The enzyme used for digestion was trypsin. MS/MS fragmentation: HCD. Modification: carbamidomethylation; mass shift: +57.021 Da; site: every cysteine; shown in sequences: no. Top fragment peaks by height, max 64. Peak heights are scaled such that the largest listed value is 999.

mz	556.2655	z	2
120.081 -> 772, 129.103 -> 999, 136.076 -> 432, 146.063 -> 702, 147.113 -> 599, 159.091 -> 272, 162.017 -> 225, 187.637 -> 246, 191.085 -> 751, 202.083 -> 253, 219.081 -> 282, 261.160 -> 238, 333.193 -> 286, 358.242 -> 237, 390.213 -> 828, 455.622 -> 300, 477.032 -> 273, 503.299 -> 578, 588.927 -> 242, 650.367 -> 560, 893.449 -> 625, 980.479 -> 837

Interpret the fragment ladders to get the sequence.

The precursor has m/z 556.2655 and charge 2+, which gives a neutral mass of 1110.516 Da.

Series: y; read from: C-terminus; start: water plus a proton (19.018):
y1 147.113: +128.095 = K
y2 333.193: +186.080 = W
y3 390.213: +57.020 = G
y4 503.299: +113.086 = L/I
y5 650.367: +147.068 = F
y7 893.449: +243.082 = perhaps D + Q, or E + N, or G + W (order unknown)
y8 980.479: +87.030 = S
The last y ion falls 131.04 short of MH+, which corresponds to M

Putting the steps together: MS[243.082 Da]FLGWK. This is not a full sequence. Mass does not tell L from I, so L stands for either.

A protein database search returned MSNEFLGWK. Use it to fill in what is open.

- NE: calculated 243.086, observed 243.082
The whole peptide comes to 1110.517 Da, against 1110.516 measured.

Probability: 0.99
Peaks accounted for: 147.113 -> y1 | 333.193 -> y2 | 390.213 -> y3 | 503.299 -> y4 | 650.367 -> y5 | 893.449 -> y7 | 980.479 -> y8 | 219.081 -> b2 | 129.103 -> y1-H2O | 191.085 -> a2 | 202.083 -> SN internal | 261.160 -> FL internal | 120.081 -> Imm-F | 159.091 -> Imm-W